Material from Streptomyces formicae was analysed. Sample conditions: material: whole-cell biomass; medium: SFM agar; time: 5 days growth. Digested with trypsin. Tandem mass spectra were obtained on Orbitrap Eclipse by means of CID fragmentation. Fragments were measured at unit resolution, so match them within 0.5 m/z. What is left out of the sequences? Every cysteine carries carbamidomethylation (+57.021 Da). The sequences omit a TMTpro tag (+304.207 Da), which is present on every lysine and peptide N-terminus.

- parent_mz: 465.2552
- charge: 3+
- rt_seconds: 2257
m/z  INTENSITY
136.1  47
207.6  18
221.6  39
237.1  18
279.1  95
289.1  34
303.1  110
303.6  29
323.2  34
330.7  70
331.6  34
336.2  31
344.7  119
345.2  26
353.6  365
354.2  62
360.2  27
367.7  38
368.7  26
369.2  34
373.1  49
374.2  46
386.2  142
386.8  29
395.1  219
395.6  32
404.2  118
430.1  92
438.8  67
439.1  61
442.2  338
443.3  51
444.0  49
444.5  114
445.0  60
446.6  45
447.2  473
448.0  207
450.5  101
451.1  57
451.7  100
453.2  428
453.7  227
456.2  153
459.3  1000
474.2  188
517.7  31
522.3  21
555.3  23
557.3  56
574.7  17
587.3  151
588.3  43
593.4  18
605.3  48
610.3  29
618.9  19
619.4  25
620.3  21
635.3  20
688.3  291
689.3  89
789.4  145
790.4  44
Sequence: HYTTLNNAR, 99%
PTMs: only the fixed ones | Elemental formula: C54[13C]7H97N17[15N]2O18 | Monoisotopic mass: 1392.7435 Da | Precursor error: +0.2 ppm | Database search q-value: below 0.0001 | Protein match: Putative secreted tripeptidylaminopeptidase (KY5_6208c, A0A291QI84) | Position in protein: 202-210
Explained peaks: 459.3 precursor-H2O 3+, 353.6 b3 2+, 442.2 b1, 688.3 y6, 395.1 y7 2+ or b4-H2O 2+, 474.2 y4, 587.3 y5, 789.4 y7, 386.2 y7-H2O 2+, 344.7 y6 2+, 404.2 b4 2+, 303.1 b2 2+, 689.3 y6 M+1, 443.3 b1 M+1, 605.3 b2, 136.1 immonium Y, 790.4 y7 M+1, 588.3 y5 M+1, 517.7 b6 2+, 610.3 b8 2+, 360.2 y3